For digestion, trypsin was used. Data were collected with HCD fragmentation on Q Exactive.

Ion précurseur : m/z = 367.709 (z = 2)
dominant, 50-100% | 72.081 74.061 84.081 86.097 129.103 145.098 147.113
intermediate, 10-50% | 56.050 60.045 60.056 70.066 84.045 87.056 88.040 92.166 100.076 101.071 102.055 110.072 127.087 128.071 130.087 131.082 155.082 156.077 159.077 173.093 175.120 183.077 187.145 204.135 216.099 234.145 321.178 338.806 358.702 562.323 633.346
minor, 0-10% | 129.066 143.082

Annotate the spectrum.
60.045  Imm-S
74.061  a1
84.081  Imm-K-NH3
86.097  Imm-L/I
87.056  Imm-N
129.103  y1-H2O
130.087  y1-NH3
145.098  a2
147.113  y1
155.082  b2-H2O
173.093  b2
216.099  internal NT
234.145  y2
358.702  prec-H2O^2
562.323  y5

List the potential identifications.
TANTISK
ID confidence: 0.95

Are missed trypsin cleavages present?
No, none.

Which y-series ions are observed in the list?
y1, y2 and y5.

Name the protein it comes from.
Protein kinase C beta type (Prkcb, P68404), residues 321 to 327.